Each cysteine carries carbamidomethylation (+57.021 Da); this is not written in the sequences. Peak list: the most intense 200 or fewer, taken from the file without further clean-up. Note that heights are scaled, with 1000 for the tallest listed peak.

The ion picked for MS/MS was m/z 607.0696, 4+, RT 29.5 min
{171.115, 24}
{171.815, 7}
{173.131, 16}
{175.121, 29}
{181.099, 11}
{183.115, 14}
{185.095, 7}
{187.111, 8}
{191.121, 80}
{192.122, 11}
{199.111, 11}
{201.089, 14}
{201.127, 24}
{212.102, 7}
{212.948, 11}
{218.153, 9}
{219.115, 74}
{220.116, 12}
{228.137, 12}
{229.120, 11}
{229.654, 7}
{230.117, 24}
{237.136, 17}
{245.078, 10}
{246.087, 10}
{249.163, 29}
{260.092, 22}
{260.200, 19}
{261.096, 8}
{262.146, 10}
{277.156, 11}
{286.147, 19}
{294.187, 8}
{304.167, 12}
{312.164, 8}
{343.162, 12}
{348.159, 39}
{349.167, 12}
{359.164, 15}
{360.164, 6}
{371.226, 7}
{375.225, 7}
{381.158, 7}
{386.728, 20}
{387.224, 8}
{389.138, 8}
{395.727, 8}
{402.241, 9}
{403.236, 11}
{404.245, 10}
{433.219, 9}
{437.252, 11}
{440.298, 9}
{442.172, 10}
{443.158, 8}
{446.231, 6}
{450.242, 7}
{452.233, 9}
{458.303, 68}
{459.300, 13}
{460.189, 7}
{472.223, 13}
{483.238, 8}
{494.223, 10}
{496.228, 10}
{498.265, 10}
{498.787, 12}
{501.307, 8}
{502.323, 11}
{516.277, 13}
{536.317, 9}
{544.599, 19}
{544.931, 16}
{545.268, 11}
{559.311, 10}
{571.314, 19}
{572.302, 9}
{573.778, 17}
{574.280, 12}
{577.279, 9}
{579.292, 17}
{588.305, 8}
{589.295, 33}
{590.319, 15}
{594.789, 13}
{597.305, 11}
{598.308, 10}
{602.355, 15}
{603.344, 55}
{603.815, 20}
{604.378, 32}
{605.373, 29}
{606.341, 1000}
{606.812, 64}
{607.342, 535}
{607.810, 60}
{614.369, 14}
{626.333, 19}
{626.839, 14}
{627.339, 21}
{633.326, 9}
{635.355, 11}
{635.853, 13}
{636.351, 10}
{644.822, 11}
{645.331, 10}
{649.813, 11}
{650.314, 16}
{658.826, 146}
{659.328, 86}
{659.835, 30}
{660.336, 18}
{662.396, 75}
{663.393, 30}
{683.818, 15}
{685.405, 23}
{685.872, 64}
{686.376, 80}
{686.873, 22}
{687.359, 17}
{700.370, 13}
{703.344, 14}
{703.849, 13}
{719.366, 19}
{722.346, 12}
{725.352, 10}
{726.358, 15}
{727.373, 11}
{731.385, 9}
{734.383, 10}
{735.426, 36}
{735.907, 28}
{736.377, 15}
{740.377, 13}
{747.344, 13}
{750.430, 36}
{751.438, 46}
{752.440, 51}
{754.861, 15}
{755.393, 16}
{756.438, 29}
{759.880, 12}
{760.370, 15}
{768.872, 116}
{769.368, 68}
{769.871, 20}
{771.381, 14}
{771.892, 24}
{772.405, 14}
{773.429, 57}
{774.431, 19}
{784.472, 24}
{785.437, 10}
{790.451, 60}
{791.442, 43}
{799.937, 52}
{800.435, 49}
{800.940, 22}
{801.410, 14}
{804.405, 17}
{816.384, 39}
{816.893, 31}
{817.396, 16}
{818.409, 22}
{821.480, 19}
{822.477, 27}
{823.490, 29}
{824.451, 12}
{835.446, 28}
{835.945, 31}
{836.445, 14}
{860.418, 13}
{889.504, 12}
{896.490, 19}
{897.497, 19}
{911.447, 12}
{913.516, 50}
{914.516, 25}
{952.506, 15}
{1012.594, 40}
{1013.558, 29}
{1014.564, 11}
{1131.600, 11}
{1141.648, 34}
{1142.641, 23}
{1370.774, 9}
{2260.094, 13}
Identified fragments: 260.200: y2 +IK, 458.303: y4 +PT, 229.654: y4++, 605.373: y5 +F, 662.396: y6 +G, 790.451: y7 +Q, 395.727: y7++, 171.115: b2 +AV, 286.147: b3 +D, 658.826: b13++, 768.872: b15++ +YG, 818.409: b16++ +V, 440.298: y4-H2O, 294.187: y5-H2O++, 773.429: y7-NH3, 386.728: y7-H2O++, 472.223: b9-H2O++, 650.314: b13-NH3++, 228.137: internal LGG, 452.233: internal ADKH, 659.328: b13++ isotope, 659.835: b13++ 2nd isotope, 660.336: b13++ 3rd isotope, 663.393: y6 isotope, 769.368: b15++ isotope, 769.871: b15++ 2nd isotope, 774.431: y7-NH3 isotope
Ranking:
1) AVDADKHHSLGGQYGVQGFPTIK 0.90
Elemental formula: C108H165N31O33; Calculated monoisotopic mass: 2424.2186 Da; Precursor mass error: +12.6 ppm; Matched intensity: 18%; Bond coverage: 9 of 22; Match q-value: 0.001; From protein: Protein disulfide-isomerase A6 (PDIA6, Q15084); Location: 80-102; Protein's organism: Homo sapiens; Termini: one end was not made by the enzyme

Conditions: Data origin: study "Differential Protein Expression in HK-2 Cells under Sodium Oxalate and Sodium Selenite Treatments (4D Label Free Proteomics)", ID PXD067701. Sample organism: Homo sapiens. Sample details: strain: HK-2; material: cells. Proteolysis was carried out with trypsin. The measurements used Q Exactive as the mass spectrometer and HCD for fragmentation.